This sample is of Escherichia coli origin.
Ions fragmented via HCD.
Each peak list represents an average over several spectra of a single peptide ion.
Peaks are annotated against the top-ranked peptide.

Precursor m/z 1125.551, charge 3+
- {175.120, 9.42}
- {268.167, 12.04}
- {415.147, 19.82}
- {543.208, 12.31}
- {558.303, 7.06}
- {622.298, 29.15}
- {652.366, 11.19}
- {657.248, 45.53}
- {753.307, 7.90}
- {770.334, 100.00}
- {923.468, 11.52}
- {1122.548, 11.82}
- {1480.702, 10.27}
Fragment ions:
175.12	y1
268.17	internal-PVA
415.15	b4
543.21	b5
558.30	y5-CH4SO
622.30	y5
657.25	b6
753.31	b7-NH3
770.33	b7
923.47	y8
1122.55	y10
1480.70	y14
Matches:
1. Q(pyro)SSEQNLSVPVALEAASSIAESAAQSTITM(ox)QAR - 0.90
Mods: cyclisation to pyroglutamate on Q1 and oxidation on M30
Calculated mass: 3373.6307 Da
Matched intensity: 96%
Backbone bonds with an ion: 9 of 32
From protein: PEP-dependent dihydroxyacetone kinase, ADP-binding subunit DhaL (dhaL, P76014)
Stretches of unproven order: Q1-E4, S8-I19, A20-A23, A24-Q25, S26-I28, T29-A32